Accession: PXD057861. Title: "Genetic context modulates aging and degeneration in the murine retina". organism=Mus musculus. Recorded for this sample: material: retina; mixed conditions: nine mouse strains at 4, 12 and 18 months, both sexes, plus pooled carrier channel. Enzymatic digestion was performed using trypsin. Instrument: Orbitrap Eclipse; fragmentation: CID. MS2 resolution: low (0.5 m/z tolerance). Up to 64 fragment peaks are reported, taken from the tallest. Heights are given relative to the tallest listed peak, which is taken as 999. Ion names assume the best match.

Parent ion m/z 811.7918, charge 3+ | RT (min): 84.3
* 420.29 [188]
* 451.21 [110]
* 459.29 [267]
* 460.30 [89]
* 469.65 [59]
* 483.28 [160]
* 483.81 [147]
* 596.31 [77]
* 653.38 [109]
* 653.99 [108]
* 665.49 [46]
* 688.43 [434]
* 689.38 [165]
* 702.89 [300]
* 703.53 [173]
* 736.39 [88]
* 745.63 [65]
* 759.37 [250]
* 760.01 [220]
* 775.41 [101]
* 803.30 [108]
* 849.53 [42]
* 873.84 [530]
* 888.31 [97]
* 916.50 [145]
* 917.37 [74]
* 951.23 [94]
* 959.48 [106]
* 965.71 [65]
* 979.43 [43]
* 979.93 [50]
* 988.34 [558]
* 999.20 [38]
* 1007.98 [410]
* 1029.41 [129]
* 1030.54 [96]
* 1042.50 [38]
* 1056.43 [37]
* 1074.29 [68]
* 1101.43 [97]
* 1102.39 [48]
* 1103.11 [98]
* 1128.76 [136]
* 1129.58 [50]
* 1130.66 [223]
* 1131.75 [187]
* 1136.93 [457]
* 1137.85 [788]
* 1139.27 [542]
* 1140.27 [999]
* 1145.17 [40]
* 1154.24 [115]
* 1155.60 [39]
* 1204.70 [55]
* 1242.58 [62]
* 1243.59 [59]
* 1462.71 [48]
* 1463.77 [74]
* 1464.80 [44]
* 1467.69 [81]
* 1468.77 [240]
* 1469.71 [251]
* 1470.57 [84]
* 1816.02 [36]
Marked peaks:
420.29: b1
459.29: y4
460.30: y4 M+1
483.28: b3++
596.31: b5++
653.38: b6++
688.43: y6
689.38: y6 M+1
702.89: b7++
759.37: b8++
803.30: y7
873.84: b10++
916.50: y8
917.37: y8 M+1
951.23: y14++
965.71: b3
988.34: b12++
1007.98: y15++
1128.76: y10
1129.58: y10 M+1
1242.58: y11
1243.59: y11 M+1
1468.77: y13
1469.71: y13 M+1
Sequence: [TMTpro]-DLK[TMTpro]PENVLLDNDGNIR, 99%
PTMs: a TMTpro tag on the N-terminus and a TMTpro tag on K3; Chemical formula: C93[13C]14H179N25[15N]4O34; Theoretical neutral mass: 2432.3520 Da; Intensity explained: 45%; Cleavages seen: 10 of 15; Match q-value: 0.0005; Observed mass: 2432.354 Da; Residues whose order the peaks leave open: P4-E5, N11-D12, G13-R16